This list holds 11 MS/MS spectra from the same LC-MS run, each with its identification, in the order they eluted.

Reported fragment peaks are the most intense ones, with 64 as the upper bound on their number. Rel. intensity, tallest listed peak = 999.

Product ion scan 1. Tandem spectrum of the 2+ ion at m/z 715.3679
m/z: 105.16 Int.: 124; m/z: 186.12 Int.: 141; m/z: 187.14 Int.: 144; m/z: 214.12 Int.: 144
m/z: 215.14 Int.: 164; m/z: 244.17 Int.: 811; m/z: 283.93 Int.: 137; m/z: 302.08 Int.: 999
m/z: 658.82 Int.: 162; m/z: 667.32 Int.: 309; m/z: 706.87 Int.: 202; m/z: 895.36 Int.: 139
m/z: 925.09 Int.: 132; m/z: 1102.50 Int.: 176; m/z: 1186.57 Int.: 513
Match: ITITDNREENPK [fairly confident, 90%]
Identified fragments:
  244.17 y2
  1102.50 y9
  658.82 y11²⁺
  215.14 b2
  1186.57 b10
  187.14 a2

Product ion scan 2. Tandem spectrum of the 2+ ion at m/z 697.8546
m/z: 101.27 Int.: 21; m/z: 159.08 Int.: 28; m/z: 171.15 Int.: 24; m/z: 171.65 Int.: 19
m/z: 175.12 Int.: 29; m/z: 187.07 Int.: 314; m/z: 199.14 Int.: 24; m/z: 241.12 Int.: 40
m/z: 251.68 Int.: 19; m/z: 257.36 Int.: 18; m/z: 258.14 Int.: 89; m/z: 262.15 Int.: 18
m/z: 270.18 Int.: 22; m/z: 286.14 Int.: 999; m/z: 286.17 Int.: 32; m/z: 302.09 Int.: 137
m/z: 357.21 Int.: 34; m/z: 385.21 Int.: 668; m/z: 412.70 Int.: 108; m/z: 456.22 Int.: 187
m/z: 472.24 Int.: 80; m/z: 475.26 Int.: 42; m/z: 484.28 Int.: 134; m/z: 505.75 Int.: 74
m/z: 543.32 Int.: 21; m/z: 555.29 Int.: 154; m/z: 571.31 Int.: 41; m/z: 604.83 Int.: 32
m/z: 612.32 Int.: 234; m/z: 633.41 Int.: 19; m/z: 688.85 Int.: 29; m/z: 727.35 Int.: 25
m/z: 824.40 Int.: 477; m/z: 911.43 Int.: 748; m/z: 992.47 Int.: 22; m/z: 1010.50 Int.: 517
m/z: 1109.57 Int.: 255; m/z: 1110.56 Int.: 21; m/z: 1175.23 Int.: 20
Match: DAVVVSPDHGGVSR [confident, 99%]
Identified fragments:
  175.12 y1
  475.26 y5
  612.32 y6
  727.35 y7
  824.40 y8
  412.70 y8²⁺
  911.43 y9
  456.22 y9²⁺
  1010.50 y10
  505.75 y10²⁺
  1109.57 y11
  555.29 y11²⁺
  604.83 y12²⁺
  187.07 b2
  286.14 b3
  385.21 b4
  484.28 b5
  571.31 b6
  159.08 a2
  258.14 a3
  357.21 a4
  543.32 a6
  688.85 prec-H2O²⁺
  171.15 internal VV-CO
  199.14 internal VV
  270.18 internal AVV

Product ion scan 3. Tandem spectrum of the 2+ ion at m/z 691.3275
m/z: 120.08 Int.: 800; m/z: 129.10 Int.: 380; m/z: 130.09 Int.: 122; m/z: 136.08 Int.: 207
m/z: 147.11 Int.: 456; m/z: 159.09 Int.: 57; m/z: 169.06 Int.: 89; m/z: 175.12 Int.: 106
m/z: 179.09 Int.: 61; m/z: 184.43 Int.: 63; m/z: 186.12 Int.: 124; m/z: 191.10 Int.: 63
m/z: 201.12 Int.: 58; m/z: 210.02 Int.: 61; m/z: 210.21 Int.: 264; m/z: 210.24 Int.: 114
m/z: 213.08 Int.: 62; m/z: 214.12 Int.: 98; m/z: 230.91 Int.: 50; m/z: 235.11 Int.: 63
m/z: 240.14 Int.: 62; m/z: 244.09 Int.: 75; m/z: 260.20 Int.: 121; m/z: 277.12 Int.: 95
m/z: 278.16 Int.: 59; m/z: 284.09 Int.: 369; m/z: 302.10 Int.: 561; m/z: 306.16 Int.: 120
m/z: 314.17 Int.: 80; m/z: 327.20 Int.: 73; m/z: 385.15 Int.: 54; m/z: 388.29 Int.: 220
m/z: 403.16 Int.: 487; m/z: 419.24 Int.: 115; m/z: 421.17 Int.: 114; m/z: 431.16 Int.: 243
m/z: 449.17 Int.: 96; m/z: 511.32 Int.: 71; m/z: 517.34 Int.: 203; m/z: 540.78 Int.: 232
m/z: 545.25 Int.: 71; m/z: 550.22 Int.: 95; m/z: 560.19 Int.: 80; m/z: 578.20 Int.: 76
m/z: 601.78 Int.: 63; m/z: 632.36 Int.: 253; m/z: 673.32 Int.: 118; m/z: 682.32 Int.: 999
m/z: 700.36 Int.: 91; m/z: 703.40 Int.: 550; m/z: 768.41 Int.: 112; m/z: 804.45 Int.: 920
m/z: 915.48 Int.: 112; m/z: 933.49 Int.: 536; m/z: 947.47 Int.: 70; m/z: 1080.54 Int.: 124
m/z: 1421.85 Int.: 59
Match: EGDFETADEKLK [confident, 99%]
Identified fragments:
  147.11 y1
  260.20 y2
  388.29 y3
  517.34 y4
  632.36 y5
  703.40 y6
  804.45 y7
  933.49 y8
  1080.54 y9
  540.78 y9²⁺
  302.10 b3
  449.17 b4
  578.20 b5
  129.10 y1-H2O
  130.09 y1-NH3
  915.48 y8-H2O
  169.06 b2-H2O
  284.09 b3-H2O
  431.16 b4-H2O
  560.19 b5-H2O
  421.17 a4
  550.22 a5
  682.32 prec-H2O²⁺
  277.12 internal FE
  120.08 Imm-F

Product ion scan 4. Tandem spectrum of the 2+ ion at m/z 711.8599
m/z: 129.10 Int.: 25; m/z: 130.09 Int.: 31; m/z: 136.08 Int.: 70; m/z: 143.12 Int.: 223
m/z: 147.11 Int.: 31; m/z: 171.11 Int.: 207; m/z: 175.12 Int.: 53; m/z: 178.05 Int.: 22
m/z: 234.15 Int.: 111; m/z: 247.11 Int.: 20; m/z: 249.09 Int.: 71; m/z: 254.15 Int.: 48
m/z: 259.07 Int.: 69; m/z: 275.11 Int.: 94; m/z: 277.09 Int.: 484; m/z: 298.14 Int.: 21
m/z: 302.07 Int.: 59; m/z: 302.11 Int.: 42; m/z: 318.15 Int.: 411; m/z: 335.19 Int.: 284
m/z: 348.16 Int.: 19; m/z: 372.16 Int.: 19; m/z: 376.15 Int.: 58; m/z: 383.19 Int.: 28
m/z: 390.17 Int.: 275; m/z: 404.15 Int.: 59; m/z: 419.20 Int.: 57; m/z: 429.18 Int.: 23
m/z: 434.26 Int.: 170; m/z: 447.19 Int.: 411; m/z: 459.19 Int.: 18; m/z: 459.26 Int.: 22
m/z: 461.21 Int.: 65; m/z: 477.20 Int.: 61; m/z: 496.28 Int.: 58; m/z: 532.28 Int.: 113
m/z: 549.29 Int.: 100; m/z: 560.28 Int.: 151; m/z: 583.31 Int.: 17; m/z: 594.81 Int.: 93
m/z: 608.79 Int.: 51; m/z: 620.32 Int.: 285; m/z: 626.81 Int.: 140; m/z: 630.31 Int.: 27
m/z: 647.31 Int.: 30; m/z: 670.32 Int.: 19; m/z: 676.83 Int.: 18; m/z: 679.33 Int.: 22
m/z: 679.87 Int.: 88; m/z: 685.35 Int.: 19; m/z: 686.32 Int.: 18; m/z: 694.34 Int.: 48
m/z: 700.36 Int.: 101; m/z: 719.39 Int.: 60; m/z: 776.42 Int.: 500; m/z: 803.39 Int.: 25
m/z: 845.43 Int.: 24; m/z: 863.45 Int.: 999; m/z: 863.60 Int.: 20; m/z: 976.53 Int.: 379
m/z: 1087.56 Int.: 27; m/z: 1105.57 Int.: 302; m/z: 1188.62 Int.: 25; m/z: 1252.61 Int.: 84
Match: AVM[Oxidation]ELSGVADVTSK [confident, 99%]
Identified fragments:
  147.11 y1
  234.15 y2
  335.19 y3
  434.26 y4
  549.29 y5
  620.32 y6
  719.39 y7
  776.42 y8
  863.45 y9
  976.53 y10
  1105.57 y11
  1252.61 y12
  626.81 y12²⁺
  171.11 b2
  318.15 b3
  447.19 b4
  560.28 b5
  647.31 b6
  803.39 b8
  129.10 y1-H2O
  130.09 y1-NH3
  845.43 y9-H2O
  1087.56 y11-H2O
  1188.62 y12-CH4SO
  594.81 y12-CH4SO²⁺
  254.15 b3-CH4SO
  383.19 b4-CH4SO
  429.18 b4-H2O
  496.28 b5-CH4SO
  583.31 b6-CH4SO
  686.32 b7-H2O
  143.12 a2
  419.20 a4
  532.28 a5
  247.11 internal VM[Oxidation]
  249.09 internal M[Oxidation]E-CO
  259.07 internal M[Oxidation]E-H2O
  277.09 internal M[Oxidation]E
  372.16 internal M[Oxidation]EL-H2O
  376.15 internal VM[Oxidation]E
  390.17 internal M[Oxidation]EL
  477.20 internal M[Oxidation]ELS

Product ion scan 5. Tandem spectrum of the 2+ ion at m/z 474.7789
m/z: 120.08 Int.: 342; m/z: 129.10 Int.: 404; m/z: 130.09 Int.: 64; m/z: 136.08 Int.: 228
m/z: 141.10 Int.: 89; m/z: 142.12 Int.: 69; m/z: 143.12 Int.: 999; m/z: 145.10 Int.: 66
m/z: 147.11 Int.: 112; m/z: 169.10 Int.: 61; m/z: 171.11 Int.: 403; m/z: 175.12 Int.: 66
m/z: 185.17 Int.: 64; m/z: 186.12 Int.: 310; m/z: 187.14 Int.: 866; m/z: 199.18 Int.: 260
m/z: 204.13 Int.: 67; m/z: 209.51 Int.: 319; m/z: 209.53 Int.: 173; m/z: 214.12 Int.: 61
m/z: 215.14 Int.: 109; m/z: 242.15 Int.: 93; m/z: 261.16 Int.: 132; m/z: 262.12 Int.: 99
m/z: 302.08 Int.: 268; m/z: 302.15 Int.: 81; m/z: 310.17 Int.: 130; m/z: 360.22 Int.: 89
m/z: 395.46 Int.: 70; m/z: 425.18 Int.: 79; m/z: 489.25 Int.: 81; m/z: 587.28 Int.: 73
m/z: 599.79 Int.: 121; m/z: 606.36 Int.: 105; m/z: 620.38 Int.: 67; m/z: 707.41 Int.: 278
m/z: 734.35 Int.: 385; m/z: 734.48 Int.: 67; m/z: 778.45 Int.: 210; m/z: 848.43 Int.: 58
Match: GLATFVVNK [confident, 99%]
Identified fragments:
  147.11 y1
  261.16 y2
  360.22 y3
  606.36 y5
  707.41 y6
  778.45 y7
  171.11 b2
  242.15 b3
  129.10 y1-H2O
  130.09 y1-NH3
  143.12 a2
  120.08 Imm-F

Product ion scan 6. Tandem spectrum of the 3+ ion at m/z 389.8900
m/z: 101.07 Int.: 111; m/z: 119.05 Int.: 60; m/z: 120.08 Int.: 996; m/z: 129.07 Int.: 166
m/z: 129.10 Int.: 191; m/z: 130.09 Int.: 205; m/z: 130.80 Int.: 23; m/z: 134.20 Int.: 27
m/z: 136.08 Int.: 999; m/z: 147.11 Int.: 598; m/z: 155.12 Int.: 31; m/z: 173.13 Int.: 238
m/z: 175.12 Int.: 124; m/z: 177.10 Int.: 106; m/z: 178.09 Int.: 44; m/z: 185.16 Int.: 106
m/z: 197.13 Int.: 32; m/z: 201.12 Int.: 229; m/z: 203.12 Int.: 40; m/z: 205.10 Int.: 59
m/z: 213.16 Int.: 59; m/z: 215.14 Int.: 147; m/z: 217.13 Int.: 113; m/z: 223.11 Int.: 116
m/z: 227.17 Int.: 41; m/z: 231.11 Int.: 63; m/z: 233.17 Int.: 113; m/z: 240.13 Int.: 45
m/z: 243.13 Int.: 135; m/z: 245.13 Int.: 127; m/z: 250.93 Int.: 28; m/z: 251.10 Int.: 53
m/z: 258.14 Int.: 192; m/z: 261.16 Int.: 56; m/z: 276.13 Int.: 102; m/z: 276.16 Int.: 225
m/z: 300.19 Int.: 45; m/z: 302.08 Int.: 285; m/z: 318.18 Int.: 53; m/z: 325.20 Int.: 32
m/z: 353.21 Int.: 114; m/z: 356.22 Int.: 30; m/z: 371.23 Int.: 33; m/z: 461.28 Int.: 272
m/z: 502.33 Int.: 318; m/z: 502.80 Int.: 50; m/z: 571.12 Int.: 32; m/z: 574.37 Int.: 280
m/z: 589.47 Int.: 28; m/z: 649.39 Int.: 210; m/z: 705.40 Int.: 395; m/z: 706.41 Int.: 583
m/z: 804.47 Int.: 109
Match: YSLVMLASKR [confident, 99%]
Identified fragments:
  175.12 y1
  461.28 y4
  574.37 y5
  705.40 y6
  353.21 y6²⁺
  804.47 y7
  502.80 y9²⁺
  251.10 b2
  223.11 a2
  300.19 internal SLV
  136.08 Imm-Y

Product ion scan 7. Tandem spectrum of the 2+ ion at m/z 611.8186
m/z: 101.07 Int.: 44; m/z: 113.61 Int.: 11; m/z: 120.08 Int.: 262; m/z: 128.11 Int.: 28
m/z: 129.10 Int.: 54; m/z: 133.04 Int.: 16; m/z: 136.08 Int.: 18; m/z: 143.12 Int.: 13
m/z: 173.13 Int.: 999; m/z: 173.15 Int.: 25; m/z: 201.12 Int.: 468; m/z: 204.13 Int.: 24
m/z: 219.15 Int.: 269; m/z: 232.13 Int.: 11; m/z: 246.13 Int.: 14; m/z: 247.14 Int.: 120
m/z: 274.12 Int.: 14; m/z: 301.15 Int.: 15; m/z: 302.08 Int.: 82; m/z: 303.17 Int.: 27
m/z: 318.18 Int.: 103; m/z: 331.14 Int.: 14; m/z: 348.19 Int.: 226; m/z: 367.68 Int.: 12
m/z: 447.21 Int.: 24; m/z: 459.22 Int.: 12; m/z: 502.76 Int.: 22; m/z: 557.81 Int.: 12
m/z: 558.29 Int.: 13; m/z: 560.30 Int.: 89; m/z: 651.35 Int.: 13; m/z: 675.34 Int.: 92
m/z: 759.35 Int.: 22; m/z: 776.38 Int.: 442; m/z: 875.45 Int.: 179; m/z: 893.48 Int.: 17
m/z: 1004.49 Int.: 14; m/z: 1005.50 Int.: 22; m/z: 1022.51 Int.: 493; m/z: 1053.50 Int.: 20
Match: TVFVTDLENGK [confident, 99%]
Identified fragments:
  204.13 y2
  318.18 y3
  560.30 y5
  675.34 y6
  776.38 y7
  875.45 y8
  1022.51 y9
  201.12 b2
  348.19 b3
  129.10 y1-H2O
  301.15 y3-NH3
  759.35 y7-NH3
  1005.50 y9-NH3
  502.76 y9-H2O²⁺
  173.13 a2
  219.15 internal VF-CO
  247.14 internal VF
  120.08 Imm-F

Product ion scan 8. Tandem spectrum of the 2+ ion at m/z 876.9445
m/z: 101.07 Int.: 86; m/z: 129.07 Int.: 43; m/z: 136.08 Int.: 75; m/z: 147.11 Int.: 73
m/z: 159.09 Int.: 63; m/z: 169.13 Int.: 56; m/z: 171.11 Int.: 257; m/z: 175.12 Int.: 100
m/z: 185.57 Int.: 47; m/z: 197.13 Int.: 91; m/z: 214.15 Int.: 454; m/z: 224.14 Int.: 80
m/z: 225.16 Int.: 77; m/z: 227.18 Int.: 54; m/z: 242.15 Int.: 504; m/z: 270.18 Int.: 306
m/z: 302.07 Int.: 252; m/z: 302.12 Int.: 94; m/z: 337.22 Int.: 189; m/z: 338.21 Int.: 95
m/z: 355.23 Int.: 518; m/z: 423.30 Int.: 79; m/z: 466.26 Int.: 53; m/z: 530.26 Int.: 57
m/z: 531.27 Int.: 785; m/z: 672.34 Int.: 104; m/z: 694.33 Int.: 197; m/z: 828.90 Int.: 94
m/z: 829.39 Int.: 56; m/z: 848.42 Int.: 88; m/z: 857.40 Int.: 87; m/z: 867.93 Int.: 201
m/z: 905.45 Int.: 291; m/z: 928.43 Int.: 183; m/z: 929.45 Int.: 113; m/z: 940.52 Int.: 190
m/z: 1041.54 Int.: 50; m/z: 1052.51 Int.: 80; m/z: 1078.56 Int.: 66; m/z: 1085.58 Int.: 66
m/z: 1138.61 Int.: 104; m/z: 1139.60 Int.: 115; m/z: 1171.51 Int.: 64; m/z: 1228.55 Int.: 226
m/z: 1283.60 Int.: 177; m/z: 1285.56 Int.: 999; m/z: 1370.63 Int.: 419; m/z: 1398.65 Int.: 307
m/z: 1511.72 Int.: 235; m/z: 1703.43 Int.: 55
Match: QILIGGNEAYYPVC[Carbamidomethyl]R [fairly confident, 90%]
Identified fragments:
  175.12 y1
  531.27 y4
  694.33 y5
  857.40 y6
  928.43 y7
  1171.51 y9
  1228.55 y10
  1285.56 y11
  1398.65 y12
  1511.72 y13
  242.15 b2
  355.23 b3
  224.14 b2-H2O
  337.22 b3-H2O
  338.21 b3-NH3
  1041.54 b10-H2O
  101.07 a1
  214.15 a2
  867.93 prec-H2O²⁺
  169.13 internal PV-CO
  197.13 internal PV
  227.18 internal IL
  136.08 Imm-Y
Probable second peptide in the scan: VAVISGSSFGPGGEGYIR, charge 2, m/z 876.95; its peaks: b2 171.11, b3 270.18, y9 905.45, y13 1283.60, y14 1370.63

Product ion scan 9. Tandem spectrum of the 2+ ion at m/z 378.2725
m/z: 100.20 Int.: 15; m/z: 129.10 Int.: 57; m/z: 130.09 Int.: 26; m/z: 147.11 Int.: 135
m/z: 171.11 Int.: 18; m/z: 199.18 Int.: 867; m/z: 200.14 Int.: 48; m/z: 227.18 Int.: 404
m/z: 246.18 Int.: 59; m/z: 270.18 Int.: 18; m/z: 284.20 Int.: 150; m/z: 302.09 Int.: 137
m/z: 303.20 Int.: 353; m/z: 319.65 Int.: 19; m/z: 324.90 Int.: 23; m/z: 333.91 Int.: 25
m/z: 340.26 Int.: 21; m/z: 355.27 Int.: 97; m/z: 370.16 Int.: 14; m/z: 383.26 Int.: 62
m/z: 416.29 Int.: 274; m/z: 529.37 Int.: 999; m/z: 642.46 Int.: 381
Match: LLLIGVK [confident, 99%]
Identified fragments:
  147.11 y1
  246.18 y2
  303.20 y3
  416.29 y4
  529.37 y5
  642.46 y6
  227.18 b2
  340.26 b3
  129.10 y1-H2O
  130.09 y1-NH3
  199.18 a2
  171.11 internal IG
  270.18 internal IGV
  284.20 internal LIG
  383.26 internal LIGV

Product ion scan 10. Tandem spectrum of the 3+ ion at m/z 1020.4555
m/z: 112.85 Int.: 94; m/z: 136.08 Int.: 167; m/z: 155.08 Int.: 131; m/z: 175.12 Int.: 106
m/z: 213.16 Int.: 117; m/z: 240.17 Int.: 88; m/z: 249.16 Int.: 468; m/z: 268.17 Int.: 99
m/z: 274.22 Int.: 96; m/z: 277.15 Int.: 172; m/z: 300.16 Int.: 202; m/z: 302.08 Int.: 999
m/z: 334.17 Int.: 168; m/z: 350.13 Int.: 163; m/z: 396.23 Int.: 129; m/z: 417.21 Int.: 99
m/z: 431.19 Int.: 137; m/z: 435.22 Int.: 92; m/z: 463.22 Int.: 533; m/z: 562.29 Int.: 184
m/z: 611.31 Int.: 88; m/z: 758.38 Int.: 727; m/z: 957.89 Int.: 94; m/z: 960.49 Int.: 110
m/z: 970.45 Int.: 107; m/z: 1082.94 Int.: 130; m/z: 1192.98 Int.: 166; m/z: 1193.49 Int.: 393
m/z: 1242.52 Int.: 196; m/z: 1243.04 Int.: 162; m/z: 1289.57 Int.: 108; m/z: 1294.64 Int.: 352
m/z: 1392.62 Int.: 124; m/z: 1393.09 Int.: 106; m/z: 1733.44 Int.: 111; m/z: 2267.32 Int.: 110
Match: IYGEIVGYGSTC[Carbamidomethyl]DAFHMTSPDPTGEGAAR [fairly confident, 90%]
Identified fragments:
  175.12 y1
  758.38 y8
  970.45 y10
  1289.57 y13
  1082.94 y21²⁺
  1192.98 y23²⁺
  1242.52 y24²⁺
  277.15 b2
  334.17 b3
  463.22 b4
  249.16 a2
  435.22 a4
  213.16 internal IV
  300.16 internal GEI
  350.13 internal YGE
  136.08 Imm-Y
  1193.49 y23²⁺ isotope

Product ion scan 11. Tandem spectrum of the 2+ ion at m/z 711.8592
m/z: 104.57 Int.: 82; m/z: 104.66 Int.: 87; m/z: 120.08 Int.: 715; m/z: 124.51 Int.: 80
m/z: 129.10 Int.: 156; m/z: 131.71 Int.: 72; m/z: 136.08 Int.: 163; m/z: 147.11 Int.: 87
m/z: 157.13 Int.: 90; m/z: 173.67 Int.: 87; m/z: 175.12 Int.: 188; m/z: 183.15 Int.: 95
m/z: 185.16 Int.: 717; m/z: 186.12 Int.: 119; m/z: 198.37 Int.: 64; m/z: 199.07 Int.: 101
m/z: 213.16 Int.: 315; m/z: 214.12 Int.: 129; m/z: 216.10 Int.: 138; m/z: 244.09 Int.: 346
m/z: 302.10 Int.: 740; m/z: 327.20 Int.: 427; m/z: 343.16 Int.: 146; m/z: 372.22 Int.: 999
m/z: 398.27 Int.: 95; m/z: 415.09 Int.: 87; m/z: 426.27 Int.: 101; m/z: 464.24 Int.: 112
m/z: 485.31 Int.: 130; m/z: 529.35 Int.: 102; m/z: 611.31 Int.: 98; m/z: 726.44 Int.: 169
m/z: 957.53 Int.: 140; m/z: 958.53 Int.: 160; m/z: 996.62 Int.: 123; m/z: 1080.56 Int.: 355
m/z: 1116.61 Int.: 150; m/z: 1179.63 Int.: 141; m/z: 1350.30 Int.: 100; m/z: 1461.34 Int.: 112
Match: NEVDQLLFTTDK [fairly confident, 90%]
Identified fragments:
  147.11 y1
  464.24 y4
  611.31 y5
  1080.56 y9
  1179.63 y10
  244.09 b2
  343.16 b3
  129.10 y1-H2O
  216.10 a2
  120.08 Imm-F

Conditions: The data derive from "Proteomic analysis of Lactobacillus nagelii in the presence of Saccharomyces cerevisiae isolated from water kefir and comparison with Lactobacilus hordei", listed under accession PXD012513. Label-free proteomics of water kefir lactic acid bacteria (Lactobacillus nagelii and Lactobacillus hordei) grown alone or in co-culture with Saccharomyces cerevisiae, to predict metabolic exchange between bacteria and yeast. Cultures were grown in water kefir medium for 10 h in triplicate; this dataset holds a single-culture L. hordei run. Cleaved with trypsin. Instrument: Q Exactive HF (fragmentation by HCD).